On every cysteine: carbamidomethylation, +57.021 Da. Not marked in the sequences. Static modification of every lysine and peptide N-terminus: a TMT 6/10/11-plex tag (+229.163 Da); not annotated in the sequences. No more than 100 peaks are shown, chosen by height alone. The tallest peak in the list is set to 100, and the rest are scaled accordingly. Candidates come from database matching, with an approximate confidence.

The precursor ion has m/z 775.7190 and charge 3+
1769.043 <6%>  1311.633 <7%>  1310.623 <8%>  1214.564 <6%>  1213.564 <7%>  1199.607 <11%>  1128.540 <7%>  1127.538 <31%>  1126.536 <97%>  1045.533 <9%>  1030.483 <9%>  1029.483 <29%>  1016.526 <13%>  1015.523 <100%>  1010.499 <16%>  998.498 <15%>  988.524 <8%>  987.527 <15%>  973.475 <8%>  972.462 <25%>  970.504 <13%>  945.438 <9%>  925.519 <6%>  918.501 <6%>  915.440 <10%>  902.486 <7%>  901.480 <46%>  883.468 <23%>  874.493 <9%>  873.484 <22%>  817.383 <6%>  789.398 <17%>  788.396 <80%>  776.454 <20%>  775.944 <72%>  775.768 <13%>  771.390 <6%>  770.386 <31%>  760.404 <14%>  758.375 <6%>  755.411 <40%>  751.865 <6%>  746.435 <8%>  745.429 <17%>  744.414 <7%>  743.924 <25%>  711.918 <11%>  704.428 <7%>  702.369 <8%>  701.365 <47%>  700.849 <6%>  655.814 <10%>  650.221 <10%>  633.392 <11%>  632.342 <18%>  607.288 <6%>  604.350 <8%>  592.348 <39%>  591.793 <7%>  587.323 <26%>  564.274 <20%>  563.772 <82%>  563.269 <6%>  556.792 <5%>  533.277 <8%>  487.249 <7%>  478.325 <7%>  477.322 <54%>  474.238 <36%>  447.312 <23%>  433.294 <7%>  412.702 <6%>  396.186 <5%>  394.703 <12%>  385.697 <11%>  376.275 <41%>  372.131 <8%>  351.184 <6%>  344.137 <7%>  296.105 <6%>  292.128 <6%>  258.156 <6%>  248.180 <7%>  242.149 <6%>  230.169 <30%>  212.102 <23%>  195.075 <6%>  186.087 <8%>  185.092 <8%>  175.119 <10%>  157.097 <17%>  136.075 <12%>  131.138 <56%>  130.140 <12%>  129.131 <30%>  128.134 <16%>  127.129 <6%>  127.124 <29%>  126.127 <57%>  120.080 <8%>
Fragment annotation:
  126.127 tag reporter
  127.124 tag reporter
  127.129 tag reporter
  128.134 tag reporter
  129.131 tag reporter
  130.140 tag reporter
  131.138 tag reporter
  136.075 imm. Y
  157.097 int(PS-CO)
  185.092 int(PS)
  212.102 int(NP)
  230.169 tag ion
  372.131 int(PGGC)
  376.275 y1
  396.186 int(NPSP)
  474.238 b2
  477.322 y2
  478.325 y2 iso1
  563.772 y8++
  564.274 y8++ iso1
  587.323 b3
  592.348 y3
  607.288 y9++
  650.221 int(PGGCYD)
  655.814 y10++
  701.365 b4
  702.369 b4 iso1
  755.411 y4
  760.404 a5
  770.386 b5-H2O
  771.390 b5-H2O iso1
  788.396 b5
  789.398 b5 iso1
  873.484 a6
  874.493 a6 iso1
  883.468 b6-H2O
  901.480 b6
  902.486 b6 iso1
  915.440 y5
  972.462 y6
  987.527 a7
  988.524 a7 iso1
  998.498 b7-NH3
  1015.523 b7
  1016.526 b7 iso1
  1029.483 y7
  1030.483 y7 iso1
  1126.536 y8
  1127.538 y8 iso1
  1128.540 y8 iso2
  1199.607 b9
  1213.564 y9
  1214.564 y9 iso1
  1310.623 y10
  1311.633 y10 iso1
Best candidate: EDLNSLNPSPGGCYDTK (99%)
Modified residues: only the fixed ones; Chemical formula: C93[13C]8H159N23[15N]2O35S; Calculated monoisotopic mass: 2324.1360 Da; Precursor mass error: -0.4 ppm; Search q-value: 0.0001; Protein: Phospholipase B-like (PLBD1, A0ABI7ZFE1); Location: 495-511; Neutral mass: 2324.135 Da

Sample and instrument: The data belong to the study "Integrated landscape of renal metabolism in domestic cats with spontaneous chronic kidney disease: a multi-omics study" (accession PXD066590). The sample is from Felis catus. Recorded for this sample: material: kidney cortex. The proteins were cleaved with trypsin. The instrument in this experiment was Orbitrap Fusion Lumos.